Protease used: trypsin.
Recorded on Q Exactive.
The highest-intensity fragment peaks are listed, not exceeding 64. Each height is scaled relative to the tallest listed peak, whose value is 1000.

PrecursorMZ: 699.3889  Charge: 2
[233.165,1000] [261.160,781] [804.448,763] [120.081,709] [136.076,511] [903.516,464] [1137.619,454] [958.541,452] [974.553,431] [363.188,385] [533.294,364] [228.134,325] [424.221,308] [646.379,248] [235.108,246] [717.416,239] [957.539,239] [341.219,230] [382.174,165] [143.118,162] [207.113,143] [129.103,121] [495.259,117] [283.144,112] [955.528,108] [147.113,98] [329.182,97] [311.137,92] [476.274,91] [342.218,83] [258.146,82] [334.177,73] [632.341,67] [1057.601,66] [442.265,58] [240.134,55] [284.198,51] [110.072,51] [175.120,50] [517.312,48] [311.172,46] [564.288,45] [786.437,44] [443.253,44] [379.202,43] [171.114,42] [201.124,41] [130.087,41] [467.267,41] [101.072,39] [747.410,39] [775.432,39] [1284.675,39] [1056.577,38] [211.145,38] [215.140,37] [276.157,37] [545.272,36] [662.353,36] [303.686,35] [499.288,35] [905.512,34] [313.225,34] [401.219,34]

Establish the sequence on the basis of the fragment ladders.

Precursor at m/z 699.3889 and 2+, hence neutral mass 1396.763 Da.

y series, read from the C-terminus, beginning at water plus a proton (19.018):
y1 147.113: +128.095 = K
y2 276.157: +129.044 = E
y3 363.188: +87.031 = S
y4 476.274: +113.086 = L/I
y5 533.294: +57.020 = G
y6 646.379: +113.085 = L/I
y7 717.416: +71.037 = A
y8 804.448: +87.032 = S
y9 903.516: +99.068 = V
y10 974.553: +71.037 = A
y11 1137.619: +163.066 = Y
y12 1284.675: +147.056 = F
What is left from the last y ion to MH+: 113.10 = L/I

Starting from a proton (1.007), the b series reads from the N-terminus:
b2 261.160: +260.153 = tentatively F + L/I, order unknown
b3 424.221: +163.061 = Y
b4 495.259: +71.038 = A

The matching sequence is LFYAVSALGISEK, which has a calculated mass of 1396.760 Da. The steps do not tell L from I, so the letters chosen there are not shown by the ladders.

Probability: 0.99
Matched peaks: y1 (147.113) | y2 (276.157) | y3 (363.188) | y4 (476.274) | y5 (533.294) | y6 (646.379) | y7 (717.416) | y8 (804.448) | y9 (903.516) | y10 (974.553) | y11 (1137.619) | y12 (1284.675) | b2 (261.160) | b3 (424.221) | b4 (495.259) | y1-18 (129.103) | y1-17 (130.087) | y2-18 (258.146) | y8-18 (786.437) | y9-18(2+) (443.253) | a2 (233.165) | a4 (467.267) | internal AV-28 (143.118) | internal AV (171.114) | internal IS (201.124) | internal YA-28 (207.113) | internal YA (235.108) | internal FY-28 (283.144) | internal LGI (284.198) | internal FY (311.137) | internal AVSA (329.182) | internal YAV (334.177) | internal FYA (382.174) | immonium F (120.081) | immonium Y (136.076)